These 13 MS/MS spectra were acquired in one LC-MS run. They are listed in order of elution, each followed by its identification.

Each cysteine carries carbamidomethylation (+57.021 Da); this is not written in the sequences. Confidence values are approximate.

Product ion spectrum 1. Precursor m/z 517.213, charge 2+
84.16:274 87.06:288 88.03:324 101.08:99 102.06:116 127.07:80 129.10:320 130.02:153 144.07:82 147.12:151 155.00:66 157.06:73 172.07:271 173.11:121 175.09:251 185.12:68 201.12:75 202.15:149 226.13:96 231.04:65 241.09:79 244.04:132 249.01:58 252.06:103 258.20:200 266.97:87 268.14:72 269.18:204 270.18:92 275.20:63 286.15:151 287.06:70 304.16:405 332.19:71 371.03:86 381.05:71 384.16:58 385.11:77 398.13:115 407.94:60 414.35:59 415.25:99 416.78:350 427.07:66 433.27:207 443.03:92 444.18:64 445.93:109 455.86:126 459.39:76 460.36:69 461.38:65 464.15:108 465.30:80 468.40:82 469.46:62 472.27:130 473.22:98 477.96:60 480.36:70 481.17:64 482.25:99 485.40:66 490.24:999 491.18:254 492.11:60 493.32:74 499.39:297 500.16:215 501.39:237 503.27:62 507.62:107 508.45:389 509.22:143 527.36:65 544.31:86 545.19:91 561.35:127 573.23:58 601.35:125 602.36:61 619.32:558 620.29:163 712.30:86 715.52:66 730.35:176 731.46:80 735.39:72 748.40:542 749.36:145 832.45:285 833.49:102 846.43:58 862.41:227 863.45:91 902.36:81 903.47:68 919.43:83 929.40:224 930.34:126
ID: NGNEEGEER
Match confidence: 99%
Mods: none
Elemental formula: C38H60N14O20
Calculated monoisotopic mass: 1032.4108 Da
Bond coverage: 8 of 8
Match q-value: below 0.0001
Neutral mass: 1032.411 Da
What each peak is: 175.09 y1, 304.16 y2, 433.27 y3, 490.24 y4, 619.32 y5, 748.40 y6, 862.41 y7, 919.43 y8, 172.07 b2, 286.15 b3, 415.25 b4, 544.31 b5, 730.35 b7, 157.06 y1-H2O, 472.27 y4-H2O, 902.36 y8-NH3, 155.00 b2-NH3, 269.18 b3-NH3, 712.30 b7-H2O, 87.06 a1, 144.07 a2, 258.20 a3, 573.23 a6, 601.35 b6 or y5-H2O, 508.45 prec-H2O²⁺, 491.18 y4 isotope, 620.29 y5 isotope, 731.46 b7 isotope, 749.36 y6 isotope, 863.45 y7 isotope

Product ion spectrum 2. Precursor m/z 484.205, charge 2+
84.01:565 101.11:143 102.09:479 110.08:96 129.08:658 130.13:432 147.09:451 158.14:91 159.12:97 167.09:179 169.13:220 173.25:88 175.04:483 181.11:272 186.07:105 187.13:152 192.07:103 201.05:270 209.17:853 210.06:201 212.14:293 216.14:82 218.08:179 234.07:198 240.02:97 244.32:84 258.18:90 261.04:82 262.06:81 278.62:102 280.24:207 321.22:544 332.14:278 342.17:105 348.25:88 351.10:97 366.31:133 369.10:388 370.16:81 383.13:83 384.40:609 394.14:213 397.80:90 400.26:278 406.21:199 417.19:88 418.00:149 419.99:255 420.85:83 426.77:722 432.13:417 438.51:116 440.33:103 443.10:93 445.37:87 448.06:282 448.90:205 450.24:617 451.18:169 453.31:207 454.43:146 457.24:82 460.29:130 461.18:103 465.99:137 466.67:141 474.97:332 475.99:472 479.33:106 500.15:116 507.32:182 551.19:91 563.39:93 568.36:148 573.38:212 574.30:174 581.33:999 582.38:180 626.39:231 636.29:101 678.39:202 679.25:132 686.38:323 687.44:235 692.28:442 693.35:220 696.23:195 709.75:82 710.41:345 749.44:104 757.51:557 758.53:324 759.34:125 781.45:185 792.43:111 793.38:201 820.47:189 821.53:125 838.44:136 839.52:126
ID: EGAEMESSK
Match confidence: 99%
Mods: none
Elemental formula: C37H62N10O18S
Calculated monoisotopic mass: 966.3964 Da
Bond coverage: 7 of 8
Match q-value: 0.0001
Neutral mass: 966.395 Da
What each peak is: 147.09 y1, 321.22 y3, 450.24 y4, 581.33 y5, 710.41 y6, 781.45 y7, 838.44 y8, 187.13 b2, 258.18 b3, 129.08 y1-H2O, 216.14 y2-H2O, 169.13 b2-H2O, 102.09 a1, 159.12 a2, 474.97 prec-H2O²⁺, 451.18 y4 isotope, 582.38 y5 isotope

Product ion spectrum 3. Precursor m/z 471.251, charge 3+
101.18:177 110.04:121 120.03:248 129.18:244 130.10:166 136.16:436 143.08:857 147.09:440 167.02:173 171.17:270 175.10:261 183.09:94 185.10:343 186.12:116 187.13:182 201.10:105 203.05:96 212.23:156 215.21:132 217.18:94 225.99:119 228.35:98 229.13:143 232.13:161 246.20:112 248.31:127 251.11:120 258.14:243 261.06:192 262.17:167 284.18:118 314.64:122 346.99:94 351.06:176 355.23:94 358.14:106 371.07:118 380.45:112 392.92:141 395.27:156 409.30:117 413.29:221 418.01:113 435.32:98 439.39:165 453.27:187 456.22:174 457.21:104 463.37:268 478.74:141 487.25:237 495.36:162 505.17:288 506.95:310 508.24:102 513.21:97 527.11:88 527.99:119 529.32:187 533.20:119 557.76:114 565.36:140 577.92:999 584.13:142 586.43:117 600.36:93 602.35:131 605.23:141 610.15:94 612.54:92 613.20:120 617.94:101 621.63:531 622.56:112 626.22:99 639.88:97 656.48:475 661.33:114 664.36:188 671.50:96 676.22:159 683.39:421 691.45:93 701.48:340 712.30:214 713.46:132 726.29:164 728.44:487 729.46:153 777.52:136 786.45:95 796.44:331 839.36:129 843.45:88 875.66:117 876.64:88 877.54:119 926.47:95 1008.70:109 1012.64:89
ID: GISPMNRPPLSDK
Match confidence: 99%
Mods: none
Elemental formula: C60H102N18O19S
Calculated monoisotopic mass: 1410.7289 Da
Bond coverage: 7 of 12
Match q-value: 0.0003
Neutral mass: 1410.731 Da
What each peak is: 147.09 y1, 656.48 y6, 926.47 y8, 529.32 y9²⁺, 577.92 y10²⁺, 621.63 y11²⁺, 171.17 b2, 258.14 b3, 355.23 b4, 600.36 b6, 143.08 a2

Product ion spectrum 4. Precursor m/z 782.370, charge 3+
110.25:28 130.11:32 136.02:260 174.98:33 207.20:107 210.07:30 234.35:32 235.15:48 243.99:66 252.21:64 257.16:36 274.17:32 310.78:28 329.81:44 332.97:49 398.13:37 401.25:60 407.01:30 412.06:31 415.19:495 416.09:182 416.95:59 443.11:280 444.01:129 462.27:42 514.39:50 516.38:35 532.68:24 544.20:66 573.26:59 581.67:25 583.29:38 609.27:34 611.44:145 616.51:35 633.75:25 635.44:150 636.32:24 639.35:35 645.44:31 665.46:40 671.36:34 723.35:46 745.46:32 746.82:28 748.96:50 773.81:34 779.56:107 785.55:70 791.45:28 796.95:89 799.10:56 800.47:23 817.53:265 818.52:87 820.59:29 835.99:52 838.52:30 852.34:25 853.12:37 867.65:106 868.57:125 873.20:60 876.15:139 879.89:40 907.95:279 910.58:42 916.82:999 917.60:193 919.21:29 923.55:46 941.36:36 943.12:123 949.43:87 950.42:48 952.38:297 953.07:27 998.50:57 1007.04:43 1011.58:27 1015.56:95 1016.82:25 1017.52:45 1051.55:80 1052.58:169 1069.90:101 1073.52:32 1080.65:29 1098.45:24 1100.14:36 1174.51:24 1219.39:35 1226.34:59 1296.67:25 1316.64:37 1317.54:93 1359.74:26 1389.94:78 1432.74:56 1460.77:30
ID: (-17.03)-QPAYAPTTTDHQPHPNYPAQK
Match confidence: 90%
Mods: cyclisation to pyroglutamate on the N-terminus
Elemental formula: C105H149N29O33
Calculated monoisotopic mass: 2344.0873 Da
Bond coverage: 4 of 20
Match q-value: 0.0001
Neutral mass: 2344.088 Da
What each peak is: 1051.55 y9, 1316.64 y11, 916.82 y16²⁺, 514.39 b5, 1100.14 b20²⁺, 130.11 y1-NH3, 252.21 a3, 415.19 a4, 443.11 b4 or y4, 611.44 b6 or y16³⁺, 635.44 y17³⁺ or b17³⁺, 817.53 y7 or y14²⁺, 943.12 b17-H2O²⁺ or y17-H2O²⁺, 952.38 y17²⁺ or b17²⁺, 136.02 immonium Y

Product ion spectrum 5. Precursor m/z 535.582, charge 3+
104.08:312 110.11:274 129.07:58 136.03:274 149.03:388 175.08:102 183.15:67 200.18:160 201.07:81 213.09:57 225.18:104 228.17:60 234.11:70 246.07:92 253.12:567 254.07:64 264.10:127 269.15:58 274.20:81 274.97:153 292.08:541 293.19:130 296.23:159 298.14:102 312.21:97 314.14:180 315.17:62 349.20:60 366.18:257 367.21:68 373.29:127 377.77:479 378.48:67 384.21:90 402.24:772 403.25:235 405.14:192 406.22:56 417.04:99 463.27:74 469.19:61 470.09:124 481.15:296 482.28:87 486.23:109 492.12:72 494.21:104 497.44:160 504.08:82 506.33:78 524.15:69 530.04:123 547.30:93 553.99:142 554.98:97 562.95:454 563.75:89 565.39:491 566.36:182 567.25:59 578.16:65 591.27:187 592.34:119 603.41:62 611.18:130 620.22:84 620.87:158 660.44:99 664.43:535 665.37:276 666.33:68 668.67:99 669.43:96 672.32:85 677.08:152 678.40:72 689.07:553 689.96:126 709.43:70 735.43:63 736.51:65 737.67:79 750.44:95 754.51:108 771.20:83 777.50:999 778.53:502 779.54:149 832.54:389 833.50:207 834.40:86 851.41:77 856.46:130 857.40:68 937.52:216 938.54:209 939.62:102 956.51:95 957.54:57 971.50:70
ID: DHLDPASDVRDDHL
Match confidence: 99%
Mods: none
Elemental formula: C66H101N21O26
Calculated monoisotopic mass: 1603.7227 Da
Bond coverage: 8 of 13
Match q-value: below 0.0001
Neutral mass: 1603.724 Da
What each peak is: 269.15 y2, 384.21 y3, 754.51 y6, 377.77 y6²⁺, 956.51 y8, 562.95 y10²⁺, 620.22 y11²⁺, 677.08 y12²⁺, 253.12 b2, 366.18 b3, 481.15 b4, 578.16 b5, 463.27 b4-H2O, 225.18 a2, 553.99 b10²⁺ or y10-H2O²⁺, 611.18 b11²⁺ or y11-H2O²⁺, 110.11 immonium H, 367.21 b3 isotope, 482.28 b4 isotope, 957.54 y8 isotope

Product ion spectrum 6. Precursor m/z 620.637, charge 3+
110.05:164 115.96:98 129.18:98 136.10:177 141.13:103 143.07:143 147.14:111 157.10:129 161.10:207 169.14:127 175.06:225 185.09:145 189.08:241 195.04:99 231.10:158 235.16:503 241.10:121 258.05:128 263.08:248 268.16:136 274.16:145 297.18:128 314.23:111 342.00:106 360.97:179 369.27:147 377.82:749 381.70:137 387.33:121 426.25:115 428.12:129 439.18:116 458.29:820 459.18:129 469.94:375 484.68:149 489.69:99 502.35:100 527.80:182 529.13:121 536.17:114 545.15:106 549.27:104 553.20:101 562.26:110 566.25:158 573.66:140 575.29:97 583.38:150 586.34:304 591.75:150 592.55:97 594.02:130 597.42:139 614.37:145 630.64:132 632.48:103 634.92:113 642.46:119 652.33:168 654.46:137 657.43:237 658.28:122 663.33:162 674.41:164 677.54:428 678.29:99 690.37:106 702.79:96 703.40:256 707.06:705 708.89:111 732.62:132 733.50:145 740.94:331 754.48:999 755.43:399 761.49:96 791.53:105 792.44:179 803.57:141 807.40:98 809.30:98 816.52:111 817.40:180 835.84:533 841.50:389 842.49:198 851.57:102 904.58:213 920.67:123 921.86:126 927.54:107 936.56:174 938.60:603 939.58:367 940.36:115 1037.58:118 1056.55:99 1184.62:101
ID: YVLCPSTTPSPAQPADR
Match confidence: 99%
Mods: only the fixed ones
Elemental formula: C80H126N22O27S
Calculated monoisotopic mass: 1858.8883 Da
Bond coverage: 10 of 16
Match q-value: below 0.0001
Neutral mass: 1858.889 Da
What each peak is: 175.06 y1, 458.29 y4, 586.34 y5, 657.43 y6, 754.48 y7, 377.82 y7²⁺, 841.50 y8, 938.60 y9, 469.94 y9²⁺, 614.37 y12²⁺, 263.08 b2, 536.17 b4, 235.16 a2, 136.10 immonium Y, 459.18 y4 isotope, 658.28 y6 isotope, 755.43 y7 isotope, 842.49 y8 isotope, 939.58 y9 isotope

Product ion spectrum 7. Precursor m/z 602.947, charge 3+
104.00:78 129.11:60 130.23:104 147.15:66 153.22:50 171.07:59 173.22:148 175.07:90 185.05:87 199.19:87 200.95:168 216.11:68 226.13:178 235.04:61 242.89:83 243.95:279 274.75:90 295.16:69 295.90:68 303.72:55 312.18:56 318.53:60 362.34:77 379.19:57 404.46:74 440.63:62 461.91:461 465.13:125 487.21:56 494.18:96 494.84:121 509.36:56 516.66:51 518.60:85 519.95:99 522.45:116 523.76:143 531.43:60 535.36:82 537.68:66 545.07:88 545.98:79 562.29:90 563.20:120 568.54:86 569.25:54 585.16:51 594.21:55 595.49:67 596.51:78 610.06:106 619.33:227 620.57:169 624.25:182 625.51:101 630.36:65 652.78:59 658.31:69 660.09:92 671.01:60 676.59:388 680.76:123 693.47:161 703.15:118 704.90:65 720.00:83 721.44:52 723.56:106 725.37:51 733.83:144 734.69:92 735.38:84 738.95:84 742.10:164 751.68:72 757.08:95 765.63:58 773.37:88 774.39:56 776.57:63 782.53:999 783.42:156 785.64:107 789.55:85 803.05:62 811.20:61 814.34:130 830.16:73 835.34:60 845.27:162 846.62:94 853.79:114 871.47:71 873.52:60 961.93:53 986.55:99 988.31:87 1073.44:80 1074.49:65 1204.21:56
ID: ENPDNLSDFREEVSR
Match confidence: 99%
Mods: none
Elemental formula: C74H115N23O30
Calculated monoisotopic mass: 1805.8180 Da
Bond coverage: 6 of 14
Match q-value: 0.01
Neutral mass: 1805.819 Da
What each peak is: 175.07 y1, 461.91 y7²⁺, 563.20 y9²⁺, 676.59 y11²⁺, 733.83 y12²⁺, 782.53 y13²⁺, 243.95 b2, 226.13 b2-H2O, 216.11 a2, 619.33 y5 or y10²⁺, 773.37 b13²⁺ or y13-H2O²⁺

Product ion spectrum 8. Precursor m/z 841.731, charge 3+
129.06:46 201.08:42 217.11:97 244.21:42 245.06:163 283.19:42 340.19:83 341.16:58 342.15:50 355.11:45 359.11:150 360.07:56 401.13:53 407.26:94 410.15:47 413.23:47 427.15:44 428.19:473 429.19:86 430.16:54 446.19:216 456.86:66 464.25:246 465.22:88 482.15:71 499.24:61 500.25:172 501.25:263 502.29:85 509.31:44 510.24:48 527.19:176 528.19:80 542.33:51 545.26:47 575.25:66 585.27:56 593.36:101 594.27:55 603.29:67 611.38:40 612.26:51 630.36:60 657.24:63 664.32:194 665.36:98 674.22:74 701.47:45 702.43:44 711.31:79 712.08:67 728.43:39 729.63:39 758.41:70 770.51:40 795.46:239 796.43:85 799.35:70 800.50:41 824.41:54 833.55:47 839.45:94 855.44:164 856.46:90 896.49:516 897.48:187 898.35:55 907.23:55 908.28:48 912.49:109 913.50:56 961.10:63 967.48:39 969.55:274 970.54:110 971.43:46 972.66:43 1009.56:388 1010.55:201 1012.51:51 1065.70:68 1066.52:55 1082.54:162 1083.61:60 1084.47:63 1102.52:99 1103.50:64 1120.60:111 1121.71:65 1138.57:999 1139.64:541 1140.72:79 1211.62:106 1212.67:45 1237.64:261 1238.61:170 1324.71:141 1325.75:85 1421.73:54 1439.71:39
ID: VETGSEPGDTEPLELGGPGAEPEQK
Match confidence: 99%
Mods: none
Elemental formula: C106H167N27O44
Calculated monoisotopic mass: 2522.1660 Da
Bond coverage: 12 of 24
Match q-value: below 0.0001
Neutral mass: 2522.171 Da
What each peak is: 501.25 y4, 630.36 y5, 701.47 y6, 758.41 y7, 855.44 y8, 428.19 y8²⁺, 912.49 y9, 969.55 y10, 1082.54 y11, 1211.62 y12, 1324.71 y13, 1421.73 y14, 711.31 y14²⁺, 961.10 y19²⁺, 603.29 b6, 1102.52 b11, 585.27 b6-H2O, 1084.47 b11-H2O, 201.08 a2, 575.25 a6, 502.29 y4 isotope, 856.46 y8 isotope, 913.50 y9 isotope, 970.54 y10 isotope, 1083.61 y11 isotope, 1103.50 b11 isotope, 1325.75 y13 isotope

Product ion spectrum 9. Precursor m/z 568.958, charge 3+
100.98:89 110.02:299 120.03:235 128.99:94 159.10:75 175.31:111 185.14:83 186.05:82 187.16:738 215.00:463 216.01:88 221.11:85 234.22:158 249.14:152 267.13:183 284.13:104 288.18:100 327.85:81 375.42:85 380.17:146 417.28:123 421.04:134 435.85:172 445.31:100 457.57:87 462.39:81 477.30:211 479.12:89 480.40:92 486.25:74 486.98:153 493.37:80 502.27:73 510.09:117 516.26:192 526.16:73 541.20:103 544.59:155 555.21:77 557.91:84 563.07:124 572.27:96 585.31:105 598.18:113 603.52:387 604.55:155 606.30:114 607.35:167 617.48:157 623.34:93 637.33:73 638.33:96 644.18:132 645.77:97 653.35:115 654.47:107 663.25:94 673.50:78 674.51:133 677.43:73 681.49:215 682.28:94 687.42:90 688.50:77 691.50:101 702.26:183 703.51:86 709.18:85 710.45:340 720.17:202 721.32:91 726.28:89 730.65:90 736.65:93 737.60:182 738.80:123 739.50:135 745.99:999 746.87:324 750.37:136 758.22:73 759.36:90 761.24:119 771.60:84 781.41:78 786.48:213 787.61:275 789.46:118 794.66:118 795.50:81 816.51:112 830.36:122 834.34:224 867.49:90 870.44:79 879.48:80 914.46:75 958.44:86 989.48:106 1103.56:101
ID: TLEMDRENLSVEIR
Match confidence: 99%
Mods: none
Elemental formula: C70H121N21O26S
Calculated monoisotopic mass: 1703.8512 Da
Bond coverage: 9 of 13
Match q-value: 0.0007
Neutral mass: 1703.852 Da
What each peak is: 288.18 y2, 417.28 y3, 516.26 y4, 603.52 y5, 830.36 y7, 480.40 y8²⁺, 681.49 y11²⁺, 745.99 y12²⁺, 215.00 b2, 989.48 b8, 709.18 b12²⁺, 486.25 b8-H2O²⁺, 187.16 a2, 563.07 prec-H2O³⁺, 604.55 y5 isotope

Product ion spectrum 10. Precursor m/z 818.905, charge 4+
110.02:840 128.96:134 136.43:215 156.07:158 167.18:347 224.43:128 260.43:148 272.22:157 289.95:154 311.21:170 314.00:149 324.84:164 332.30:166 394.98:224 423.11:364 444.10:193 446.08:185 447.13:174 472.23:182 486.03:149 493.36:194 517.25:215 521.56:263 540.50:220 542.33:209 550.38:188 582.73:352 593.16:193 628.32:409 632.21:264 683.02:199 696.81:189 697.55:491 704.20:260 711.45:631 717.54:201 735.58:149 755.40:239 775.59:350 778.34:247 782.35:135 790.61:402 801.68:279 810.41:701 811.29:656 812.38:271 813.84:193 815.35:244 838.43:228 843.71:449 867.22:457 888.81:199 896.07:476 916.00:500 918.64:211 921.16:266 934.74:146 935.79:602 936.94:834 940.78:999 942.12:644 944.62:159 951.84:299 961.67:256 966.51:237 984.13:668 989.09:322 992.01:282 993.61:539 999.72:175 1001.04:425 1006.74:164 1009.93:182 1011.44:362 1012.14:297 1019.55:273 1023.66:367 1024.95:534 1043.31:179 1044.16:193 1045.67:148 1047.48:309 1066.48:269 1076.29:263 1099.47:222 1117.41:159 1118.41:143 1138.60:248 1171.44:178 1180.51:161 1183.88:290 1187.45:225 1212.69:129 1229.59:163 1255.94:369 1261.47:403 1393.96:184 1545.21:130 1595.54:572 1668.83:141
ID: VSRPEAAVPGYQHPSEAMNAHTPQFFIYK
Match confidence: 99%
Mods: none
Elemental formula: C149H218N40O42S
Calculated monoisotopic mass: 3271.5873 Da
Bond coverage: 10 of 28
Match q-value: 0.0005
Neutral mass: 3271.591 Da
What each peak is: 423.11 y3, 717.54 y5, 1180.51 y9, 940.78 y16²⁺, 1009.93 y17²⁺, 1183.88 y20²⁺, 711.45 b7, 810.41 b8, 628.32 b12²⁺, 696.81 b13²⁺, 888.81 b17²⁺, 593.16 b17³⁺, 1011.44 b19²⁺, 1047.48 b20²⁺, 110.02 immonium H

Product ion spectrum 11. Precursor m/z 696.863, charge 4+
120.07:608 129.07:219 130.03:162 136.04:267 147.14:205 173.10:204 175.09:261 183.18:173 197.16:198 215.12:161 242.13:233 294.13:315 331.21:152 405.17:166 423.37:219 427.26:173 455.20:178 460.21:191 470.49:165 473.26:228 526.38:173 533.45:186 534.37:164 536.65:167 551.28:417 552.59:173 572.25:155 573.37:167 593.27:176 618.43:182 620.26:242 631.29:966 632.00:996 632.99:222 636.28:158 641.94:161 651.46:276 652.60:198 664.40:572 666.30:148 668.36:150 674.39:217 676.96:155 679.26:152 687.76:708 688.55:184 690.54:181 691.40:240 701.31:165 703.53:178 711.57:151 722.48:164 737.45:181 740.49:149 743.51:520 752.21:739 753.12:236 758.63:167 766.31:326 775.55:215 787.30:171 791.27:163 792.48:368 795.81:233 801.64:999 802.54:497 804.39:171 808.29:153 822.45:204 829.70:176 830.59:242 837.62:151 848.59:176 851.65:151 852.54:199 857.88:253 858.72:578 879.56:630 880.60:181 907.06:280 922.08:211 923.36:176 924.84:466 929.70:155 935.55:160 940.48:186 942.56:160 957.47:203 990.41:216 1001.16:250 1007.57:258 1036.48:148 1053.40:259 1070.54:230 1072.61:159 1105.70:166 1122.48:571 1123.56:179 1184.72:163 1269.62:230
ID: LNNDDNVDGLLVQLPLPEHIDERR
Match confidence: 99%
Mods: none
Elemental formula: C119H194N36O41
Calculated monoisotopic mass: 2783.4202 Da
Bond coverage: 10 of 23
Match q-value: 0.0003
Neutral mass: 2783.423 Da
What each peak is: 175.09 y1, 331.21 y2, 460.21 y3, 631.29 y10²⁺, 752.21 y12²⁺, 801.64 y13²⁺, 572.25 b5, 957.47 b9, 1070.54 b10, 641.94 b12²⁺, 1105.70 b20²⁺, 668.36 b6-H2O

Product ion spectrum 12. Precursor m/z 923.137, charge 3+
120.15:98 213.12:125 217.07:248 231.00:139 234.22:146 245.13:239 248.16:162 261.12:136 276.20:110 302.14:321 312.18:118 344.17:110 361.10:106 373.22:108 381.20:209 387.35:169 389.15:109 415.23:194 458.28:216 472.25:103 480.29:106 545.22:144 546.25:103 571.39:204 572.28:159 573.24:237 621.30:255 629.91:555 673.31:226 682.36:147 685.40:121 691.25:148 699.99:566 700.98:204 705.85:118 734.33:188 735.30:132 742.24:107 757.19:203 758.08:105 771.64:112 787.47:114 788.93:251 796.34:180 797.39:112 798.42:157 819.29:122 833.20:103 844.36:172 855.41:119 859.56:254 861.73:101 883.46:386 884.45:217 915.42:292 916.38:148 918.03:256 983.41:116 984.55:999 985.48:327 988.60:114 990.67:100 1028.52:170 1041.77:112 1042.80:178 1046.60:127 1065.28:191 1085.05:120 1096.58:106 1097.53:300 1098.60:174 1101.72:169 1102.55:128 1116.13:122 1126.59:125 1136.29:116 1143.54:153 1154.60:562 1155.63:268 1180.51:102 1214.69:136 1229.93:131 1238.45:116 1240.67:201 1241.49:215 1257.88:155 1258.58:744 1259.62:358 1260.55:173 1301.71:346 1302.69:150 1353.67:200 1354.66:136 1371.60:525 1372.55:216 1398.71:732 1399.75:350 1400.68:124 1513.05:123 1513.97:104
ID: DPVPYICAEPLPSNILEWHYVVR
Match confidence: 99%
Mods: only the fixed ones
Elemental formula: C129H191N31O35S
Calculated monoisotopic mass: 2766.3840 Da
Bond coverage: 10 of 22
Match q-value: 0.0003
Neutral mass: 2766.389 Da
What each peak is: 373.22 y3, 673.31 y5, 859.56 y6, 988.60 y7, 1101.72 y8, 1214.69 y9, 757.19 y12²⁺, 213.12 b2, 312.18 b3, 685.40 b6, 1102.55 y8 isotope

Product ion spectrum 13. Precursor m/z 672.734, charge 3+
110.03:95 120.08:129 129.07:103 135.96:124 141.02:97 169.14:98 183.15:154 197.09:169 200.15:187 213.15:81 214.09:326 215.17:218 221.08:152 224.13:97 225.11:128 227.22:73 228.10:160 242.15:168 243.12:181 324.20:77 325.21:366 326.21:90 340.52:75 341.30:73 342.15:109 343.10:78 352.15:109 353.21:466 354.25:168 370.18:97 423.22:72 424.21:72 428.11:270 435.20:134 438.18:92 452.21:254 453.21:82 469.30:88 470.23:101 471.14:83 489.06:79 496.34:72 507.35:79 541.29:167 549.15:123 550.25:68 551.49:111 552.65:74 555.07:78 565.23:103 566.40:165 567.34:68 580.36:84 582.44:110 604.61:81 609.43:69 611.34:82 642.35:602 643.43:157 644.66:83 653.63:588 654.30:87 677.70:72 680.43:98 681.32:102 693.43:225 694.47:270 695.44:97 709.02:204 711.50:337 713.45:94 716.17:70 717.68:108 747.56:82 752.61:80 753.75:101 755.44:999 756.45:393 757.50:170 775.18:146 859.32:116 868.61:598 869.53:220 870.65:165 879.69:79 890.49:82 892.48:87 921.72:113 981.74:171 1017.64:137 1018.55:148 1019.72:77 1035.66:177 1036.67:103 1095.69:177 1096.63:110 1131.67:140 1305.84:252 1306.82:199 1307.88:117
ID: QIQVLEPLNLLITISGHK
Match confidence: 99%
Mods: none
Elemental formula: C92H158N24O26
Calculated monoisotopic mass: 2015.1779 Da
Bond coverage: 11 of 17
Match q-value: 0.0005
Neutral mass: 2015.180 Da
What each peak is: 541.29 y5, 642.35 y6, 755.44 y7, 868.61 y8, 981.74 y9, 1095.69 y10, 1305.84 y12, 653.63 y12²⁺, 242.15 b2, 370.18 b3, 469.30 b4, 582.44 b5, 711.50 b6, 921.72 b8, 1035.66 b9, 324.20 y3-NH3, 353.21 b3-NH3, 693.43 b6-H2O, 1017.64 b9-H2O, 214.09 a2, 110.03 immonium H, 643.43 y6 isotope, 756.45 y7 isotope, 869.53 y8 isotope, 1036.67 b9 isotope, 1096.63 y10 isotope, 1306.82 y12 isotope

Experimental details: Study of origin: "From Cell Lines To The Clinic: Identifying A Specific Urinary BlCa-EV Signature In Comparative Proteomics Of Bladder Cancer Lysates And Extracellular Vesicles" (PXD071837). Species sampled: Homo sapiens. Digestion was done with trypsin. Instrument: Orbitrap Eclipse (fragmentation by HCD). Fragment masses are of low resolution, good to about 0.5 m/z.